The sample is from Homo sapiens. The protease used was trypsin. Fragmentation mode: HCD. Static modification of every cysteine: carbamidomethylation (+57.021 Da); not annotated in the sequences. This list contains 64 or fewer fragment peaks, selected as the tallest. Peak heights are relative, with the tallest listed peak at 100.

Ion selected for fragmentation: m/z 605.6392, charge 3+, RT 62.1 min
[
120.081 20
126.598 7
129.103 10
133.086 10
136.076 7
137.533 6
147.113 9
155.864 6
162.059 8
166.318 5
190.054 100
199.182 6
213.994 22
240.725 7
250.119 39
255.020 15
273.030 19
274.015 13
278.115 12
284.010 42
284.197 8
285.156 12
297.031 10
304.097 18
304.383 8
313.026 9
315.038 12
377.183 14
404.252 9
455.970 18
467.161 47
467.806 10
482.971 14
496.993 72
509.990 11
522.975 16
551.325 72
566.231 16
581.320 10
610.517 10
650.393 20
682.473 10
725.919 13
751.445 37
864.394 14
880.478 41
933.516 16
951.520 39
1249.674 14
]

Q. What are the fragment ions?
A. 120.08 immonium F, 129.10 y1-H2O, 136.08 immonium Y, 147.11 y1, 162.06 a1, 190.05 b1, 250.12 internal-NY-CO, 278.12 internal-NY, 285.16 internal-VGQ, 304.10 b2, 377.18 internal-NYV, 404.25 y4, 467.16 b3, 551.33 y5, 566.23 b4, 650.39 y6, 751.45 y7, 864.39 b7, 880.48 y8, 933.52 y9-H2O, 951.52 y9, 1249.67 y12

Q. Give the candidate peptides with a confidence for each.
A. (ac)-M(ox)NYVGQLAETVFGTVK
Reliability: high
Close rivals: none